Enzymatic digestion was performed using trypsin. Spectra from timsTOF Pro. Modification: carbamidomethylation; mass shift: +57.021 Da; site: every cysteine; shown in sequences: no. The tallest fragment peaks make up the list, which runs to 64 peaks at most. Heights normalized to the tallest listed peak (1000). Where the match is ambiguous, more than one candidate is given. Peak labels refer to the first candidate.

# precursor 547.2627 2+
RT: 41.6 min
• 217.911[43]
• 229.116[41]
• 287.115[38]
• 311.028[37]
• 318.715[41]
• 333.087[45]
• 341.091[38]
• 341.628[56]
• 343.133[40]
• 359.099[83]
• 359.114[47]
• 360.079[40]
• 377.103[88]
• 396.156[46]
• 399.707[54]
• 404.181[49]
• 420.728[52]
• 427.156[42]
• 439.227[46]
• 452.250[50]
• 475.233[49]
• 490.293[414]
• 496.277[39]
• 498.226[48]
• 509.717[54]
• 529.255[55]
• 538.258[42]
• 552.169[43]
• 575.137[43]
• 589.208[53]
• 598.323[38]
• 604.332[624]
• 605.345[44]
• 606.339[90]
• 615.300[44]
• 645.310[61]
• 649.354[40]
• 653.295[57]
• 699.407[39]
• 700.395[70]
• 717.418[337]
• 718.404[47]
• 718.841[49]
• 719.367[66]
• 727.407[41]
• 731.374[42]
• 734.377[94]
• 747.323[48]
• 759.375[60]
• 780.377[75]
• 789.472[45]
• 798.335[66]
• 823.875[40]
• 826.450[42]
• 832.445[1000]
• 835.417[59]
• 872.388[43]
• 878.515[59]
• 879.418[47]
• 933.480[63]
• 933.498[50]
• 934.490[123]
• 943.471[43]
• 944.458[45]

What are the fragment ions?
y4 at 490.293; y5 +N at 604.332; y6 +I at 717.418; y7 +D at 832.445; y8 +T at 933.498; y6-H2O at 699.407; y6-NH3 at 700.395; b3-H2O at 359.099; p-H2O²⁺ at 538.258; int(DI) at 229.116

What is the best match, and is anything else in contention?
CTDINTLTR
ID confidence: almost certain

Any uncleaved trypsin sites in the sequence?
No site was missed.

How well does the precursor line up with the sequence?
The calculated value is m/z 547.2690, and the resulting error is -11.4 ppm.

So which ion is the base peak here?
m/z 832.445 is labelled y7, which refers to the last 7 residues (DINTLTR), charge 1+.

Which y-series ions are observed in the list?
y4, y5, y6, y7 and y8.